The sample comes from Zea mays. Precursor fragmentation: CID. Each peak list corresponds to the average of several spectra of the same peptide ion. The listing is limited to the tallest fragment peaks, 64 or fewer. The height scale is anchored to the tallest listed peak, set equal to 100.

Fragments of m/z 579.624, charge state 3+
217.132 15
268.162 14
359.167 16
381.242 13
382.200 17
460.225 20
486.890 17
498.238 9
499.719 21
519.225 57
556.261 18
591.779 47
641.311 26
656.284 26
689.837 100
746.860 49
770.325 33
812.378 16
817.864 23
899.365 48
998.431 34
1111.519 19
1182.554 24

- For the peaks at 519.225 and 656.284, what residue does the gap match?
  It works out to 137.059, which fits histidine (H) (residue mass 137.059).

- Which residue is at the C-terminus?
  Arginine, symbol R.

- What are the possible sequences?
  * LMNPVALVENHPSC[Carbamidomethyl]R (99%)

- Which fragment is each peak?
  217.13 = a2; 268.16 = int PVA; 359.17 = b3; 381.24 = int PVAL; 382.20 = int NPVA; 460.23 = y12^3+; 498.24 = y13^3+; 499.72 = y8^2+; 519.23 = y4; 556.26 = y9^2+; 591.78 = y10^2+; 641.31 = y11^2+; 656.28 = y5; 689.84 = y12^2+; 746.86 = y13^2+; 770.33 = y6; 812.38 = y14^2+; 899.37 = y7; 998.43 = y8; 1111.52 = y9; 1182.55 = y10